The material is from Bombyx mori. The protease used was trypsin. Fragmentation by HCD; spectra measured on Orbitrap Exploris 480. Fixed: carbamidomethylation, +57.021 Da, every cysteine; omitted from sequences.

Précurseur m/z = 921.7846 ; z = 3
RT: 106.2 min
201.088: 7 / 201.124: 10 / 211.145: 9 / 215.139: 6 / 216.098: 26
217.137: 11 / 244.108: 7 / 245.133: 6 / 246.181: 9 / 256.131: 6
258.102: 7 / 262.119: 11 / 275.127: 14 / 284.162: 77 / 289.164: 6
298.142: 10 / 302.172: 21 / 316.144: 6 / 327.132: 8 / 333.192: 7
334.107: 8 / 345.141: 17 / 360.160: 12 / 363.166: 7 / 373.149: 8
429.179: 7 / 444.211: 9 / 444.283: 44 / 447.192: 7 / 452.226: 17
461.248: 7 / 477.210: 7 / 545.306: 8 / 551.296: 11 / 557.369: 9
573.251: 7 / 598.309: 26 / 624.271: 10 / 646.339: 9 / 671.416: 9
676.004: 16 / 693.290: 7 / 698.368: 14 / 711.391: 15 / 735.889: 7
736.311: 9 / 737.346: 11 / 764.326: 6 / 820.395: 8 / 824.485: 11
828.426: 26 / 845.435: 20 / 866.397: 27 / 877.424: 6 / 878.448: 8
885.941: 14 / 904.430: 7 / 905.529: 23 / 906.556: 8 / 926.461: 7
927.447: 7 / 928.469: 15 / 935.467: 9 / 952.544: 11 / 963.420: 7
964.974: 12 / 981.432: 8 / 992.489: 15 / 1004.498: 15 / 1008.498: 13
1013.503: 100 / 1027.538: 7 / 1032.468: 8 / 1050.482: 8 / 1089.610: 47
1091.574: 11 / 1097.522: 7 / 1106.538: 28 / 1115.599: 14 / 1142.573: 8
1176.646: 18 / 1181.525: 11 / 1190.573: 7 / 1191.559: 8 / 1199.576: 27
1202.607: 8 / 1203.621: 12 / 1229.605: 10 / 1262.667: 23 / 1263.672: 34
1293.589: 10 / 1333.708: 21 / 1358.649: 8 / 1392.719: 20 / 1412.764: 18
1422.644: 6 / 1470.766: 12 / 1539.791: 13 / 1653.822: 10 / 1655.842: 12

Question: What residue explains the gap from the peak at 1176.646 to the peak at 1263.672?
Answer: The step is 87.026; serine (S) has residue mass 87.032 and matches it.

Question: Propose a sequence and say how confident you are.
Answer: STLMDSLFNTNFESSPSPHNLPTVK [99%]

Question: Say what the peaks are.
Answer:
246.181 → y2
284.162 → b3-H2O
302.172 → b3
334.107 → internal-MDS
360.160 → internal-LMD
363.166 → internal-FNT
444.283 → y4
447.192 → internal-LMDS
477.210 → internal-FNTN
545.306 → y10²⁺
557.369 → y5
671.416 → y6
877.424 → b8-H2O
905.529 → y8
926.461 → y17-NH3²⁺
1008.498 → y18²⁺
1089.610 → y10
1176.646 → y11
1263.672 → y12
1392.719 → y13
1539.791 → y14
1653.822 → y15
Looks chimeric with: HHWYLEPSMYESDVM(ox)FFVYNR [z=3] - b2 275.127, y2 289.164, y3 452.226, y4 551.296, b4 624.271, y5 698.368, y6 845.435, b6 866.397, b8 1050.482, b9 1181.525, y11 1422.644